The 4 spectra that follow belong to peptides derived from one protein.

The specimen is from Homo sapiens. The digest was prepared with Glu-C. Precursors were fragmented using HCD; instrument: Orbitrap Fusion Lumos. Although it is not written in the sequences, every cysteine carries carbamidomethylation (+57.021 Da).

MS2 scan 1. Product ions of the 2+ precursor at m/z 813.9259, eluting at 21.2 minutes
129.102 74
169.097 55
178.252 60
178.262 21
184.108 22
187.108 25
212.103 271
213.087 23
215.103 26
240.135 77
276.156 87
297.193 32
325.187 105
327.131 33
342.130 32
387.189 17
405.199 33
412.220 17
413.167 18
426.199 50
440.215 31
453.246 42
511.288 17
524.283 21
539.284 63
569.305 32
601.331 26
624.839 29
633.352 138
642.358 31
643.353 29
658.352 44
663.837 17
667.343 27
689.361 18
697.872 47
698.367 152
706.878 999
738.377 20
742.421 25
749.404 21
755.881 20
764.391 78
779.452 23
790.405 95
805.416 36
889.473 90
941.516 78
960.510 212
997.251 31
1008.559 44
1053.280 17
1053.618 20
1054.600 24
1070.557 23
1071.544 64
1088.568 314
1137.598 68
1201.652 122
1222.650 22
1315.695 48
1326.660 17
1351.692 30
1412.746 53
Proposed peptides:
1. VDPNIQAVRTQEKE	0.99
Annotated peaks: int(PN-CO) at 184.108 | a_2 at 187.108 | int(PN) at 212.103 | int(DP) at 213.087 | b_2 at 215.103 | y_2 at 276.156 | int(PNI) at 325.187 | int(DPN) at 327.131 | y_3-H2O at 387.189 | y_3 at 405.199 | b_4 at 426.199 | int(DPNI) at 440.215 | int(PNIQ) at 453.246 | a_5 at 511.288 | int(PNIQA) at 524.283 | b_5 at 539.284 | y_10++ at 601.331 | y_11++ at 658.352 | b_6 at 667.343 | y_12-H2O++ at 697.872 | y_12-NH3++ at 698.367 | y_12++ at 706.878 | b_7 at 738.377 | y_13-NH3++ at 755.881 | y_13++ at 764.391 | y_6 at 790.405 | precursor-NH3++ at 805.416 | y_7 at 889.473 | y_8 at 960.510 | y_9-H2O at 1070.557 | y_9-NH3 at 1071.544 | y_9 at 1088.568 | y_10 at 1201.652 | b_11 at 1222.650 | y_11 at 1315.695 | b_12 at 1351.692 | y_12 at 1412.746

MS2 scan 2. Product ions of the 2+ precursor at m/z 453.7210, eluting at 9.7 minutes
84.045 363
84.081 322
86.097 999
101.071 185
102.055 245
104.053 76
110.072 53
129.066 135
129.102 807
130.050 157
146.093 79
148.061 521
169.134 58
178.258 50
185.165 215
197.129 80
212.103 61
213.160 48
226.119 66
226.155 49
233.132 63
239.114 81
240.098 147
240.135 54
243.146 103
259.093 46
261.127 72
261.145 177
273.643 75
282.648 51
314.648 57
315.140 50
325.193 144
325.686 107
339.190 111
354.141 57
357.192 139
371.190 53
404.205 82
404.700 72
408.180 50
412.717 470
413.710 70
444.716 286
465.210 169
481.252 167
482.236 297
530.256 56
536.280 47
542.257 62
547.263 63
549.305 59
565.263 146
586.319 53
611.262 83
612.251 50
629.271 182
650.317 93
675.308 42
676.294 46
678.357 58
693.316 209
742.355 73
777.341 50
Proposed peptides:
1. QQNKM[+15.9949]LE	0.99
Annotated peaks: imm(E-H2O) at 84.045 | imm(K-NH3) at 84.081 | imm(L/I) at 86.097 | a_1 at 101.071 | imm(E) at 102.055 | imm(M) at 104.053 | y_1-H2O at 130.050 | y_1 at 148.061 | int(M[+15.9949]L-CO) at 233.132 | b_2-H2O at 239.114 | b_2-NH3 at 240.098 | int(NK) at 243.146 | int(M[+15.9949]L) at 261.127 | y_2 at 261.145 | b_5-H2O++ at 314.648 | b_5-NH3++ at 315.140 | b_3-NH3 at 354.141 | b_6-H2O++ at 371.190 | y_3 at 408.180 | precursor-H2O++ at 444.716 | b_4-H2O at 481.252 | b_4-NH3 at 482.236 | y_4 at 536.280 | y_5-CH4SO at 586.319 | b_5-NH3 at 629.271 | y_5 at 650.317 | b_6-NH3 at 742.355

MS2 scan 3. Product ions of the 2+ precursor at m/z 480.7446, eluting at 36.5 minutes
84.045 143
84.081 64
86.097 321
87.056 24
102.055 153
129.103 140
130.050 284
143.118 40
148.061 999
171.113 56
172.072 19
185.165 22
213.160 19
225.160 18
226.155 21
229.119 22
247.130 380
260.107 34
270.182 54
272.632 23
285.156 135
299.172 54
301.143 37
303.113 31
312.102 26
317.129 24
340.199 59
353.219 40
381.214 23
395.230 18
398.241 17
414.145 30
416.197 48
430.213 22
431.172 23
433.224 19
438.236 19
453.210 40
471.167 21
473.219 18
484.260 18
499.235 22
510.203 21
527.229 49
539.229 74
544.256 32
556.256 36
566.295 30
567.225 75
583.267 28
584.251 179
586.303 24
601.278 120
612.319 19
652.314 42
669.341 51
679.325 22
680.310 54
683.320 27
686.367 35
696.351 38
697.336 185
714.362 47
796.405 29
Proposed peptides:
1. LGNMQGLVE	0.99
Annotated peaks: imm(E-H2O) at 84.045 | imm(L/I) at 86.097 | imm(N) at 87.056 | imm(E) at 102.055 | y_1-H2O at 130.050 | a_2 at 143.118 | y_1 at 148.061 | b_2 at 171.113 | int(GN) at 172.072 | int(LV-CO) at 185.165 | int(LV) at 213.160 | y_2-H2O at 229.119 | y_2 at 247.130 | int(MQ) at 260.107 | int(GLV) at 270.182 | b_3 at 285.156 | int(QGL) at 299.172 | int(GNM) at 303.113 | int(MQG) at 317.129 | int(QGLV) at 398.241 | b_4 at 416.197 | int(MQGL) at 430.213 | int(GNMQ) at 431.172 | b_5-NH3 at 527.229 | b_5 at 544.256 | b_6-H2O at 583.267 | b_6-NH3 at 584.251 | b_6 at 601.278 | a_7 at 686.367 | b_7-H2O at 696.351 | b_7-NH3 at 697.336 | b_7 at 714.362 | b_8-NH3 at 796.405

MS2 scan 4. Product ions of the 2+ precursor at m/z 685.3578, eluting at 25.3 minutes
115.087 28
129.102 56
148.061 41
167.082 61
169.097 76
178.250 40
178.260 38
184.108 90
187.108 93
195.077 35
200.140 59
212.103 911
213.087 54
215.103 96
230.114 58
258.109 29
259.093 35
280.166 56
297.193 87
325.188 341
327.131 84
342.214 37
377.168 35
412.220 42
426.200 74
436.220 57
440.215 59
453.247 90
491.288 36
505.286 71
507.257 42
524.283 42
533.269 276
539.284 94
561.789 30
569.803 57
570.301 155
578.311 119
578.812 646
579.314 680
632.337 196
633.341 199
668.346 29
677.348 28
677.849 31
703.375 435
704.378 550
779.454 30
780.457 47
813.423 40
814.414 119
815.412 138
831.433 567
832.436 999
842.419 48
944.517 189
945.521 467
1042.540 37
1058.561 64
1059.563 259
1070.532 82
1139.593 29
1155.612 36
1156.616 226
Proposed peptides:
1. VDPNIQAVRTQE	0.99
Annotated peaks: y_1 at 148.061 | a_2 at 187.108 | b_2 at 215.103 | y_2-H2O at 258.109 | y_2-NH3 at 259.093 | int(PNI) at 325.188 | int(DPN) at 327.131 | y_3 at 377.168 | b_4 at 426.200 | int(DPNI) at 440.215 | int(PNIQ) at 453.247 | int(PNIQA) at 524.283 | y_4 at 533.269 | b_5 at 539.284 | y_10-NH3++ at 569.803 | y_10++ at 578.311 | y_5 at 632.337 | y_6 at 703.375 | y_7-H2O at 813.423 | y_7-NH3 at 814.414 | y_7 at 831.433 | y_8 at 944.517 | y_9 at 1058.561 | y_10 at 1155.612

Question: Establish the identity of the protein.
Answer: Keratin, type II cytoskeletal 8 (KRT8, P05787).

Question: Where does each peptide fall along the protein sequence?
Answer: VDPNIQAVRTQE (80-91), VDPNIQAVRTQEKE (80-93), QQNKMLE (114-120), LGNMQGLVE (165-173).

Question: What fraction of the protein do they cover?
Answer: Sequence coverage is 6% (30 of 483 residues).